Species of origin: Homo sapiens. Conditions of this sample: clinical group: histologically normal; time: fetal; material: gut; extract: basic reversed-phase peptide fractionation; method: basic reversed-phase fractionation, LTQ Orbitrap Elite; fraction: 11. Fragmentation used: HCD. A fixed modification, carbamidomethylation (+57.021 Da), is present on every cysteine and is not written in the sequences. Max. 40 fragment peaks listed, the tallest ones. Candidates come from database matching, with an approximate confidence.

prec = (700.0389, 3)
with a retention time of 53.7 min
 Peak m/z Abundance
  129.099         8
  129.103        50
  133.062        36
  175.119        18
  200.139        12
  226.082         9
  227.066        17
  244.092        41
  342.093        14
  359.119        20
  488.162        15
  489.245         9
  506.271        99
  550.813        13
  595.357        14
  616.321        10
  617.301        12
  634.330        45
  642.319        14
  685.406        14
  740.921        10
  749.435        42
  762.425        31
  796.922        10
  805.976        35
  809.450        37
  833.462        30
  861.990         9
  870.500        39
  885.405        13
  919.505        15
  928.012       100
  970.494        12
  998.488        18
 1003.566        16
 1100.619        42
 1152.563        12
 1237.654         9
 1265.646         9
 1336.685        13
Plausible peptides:
1. DQDEIQRLPGLAKQPSFR | 0.99
Mods: none | Formula: C91H148N28O29 | Theoretical neutral mass: 2097.0967 Da | Matched intensity: 85% | Observed mass: 2097.095 Da | Residues whose order the peaks leave open: D1-Q2, P15-F17
Fragment assignments: 175.119 [y1+]; 200.139 [int AK]; 226.082 [b2-H2O+]; 227.066 [b2-NH3+]; 244.092 [b2+]; 342.093 [b3-NH3+]; 359.119 [b3+]; 488.162 [b4+]; 489.245 [y4-NH3+]; 506.271 [y4+]; 550.813 [y10++]; 595.357 [int PGLAKQ]; 616.321 [y5-H2O+]; 617.301 [y5-NH3+]; 634.330 [y5+]; 685.406 [y12++]; 740.921 [y13-NH3++]; 749.435 [y13++]; 762.425 [y6+]; 796.922 [b14++]; 805.976 [y14++]; 833.462 [y7+]; 861.990 [y15-NH3++]; 870.500 [y15++]; 885.405 [b7+]; 919.505 [y16-NH3++]; 928.012 [y16++]; 970.494 [a8+]; 998.488 [b8+]; 1003.566 [y9+]; 1100.619 [y10+]; 1152.563 [b10+]; 1237.654 [a11+]; 1265.646 [b11+]; 1336.685 [b12+]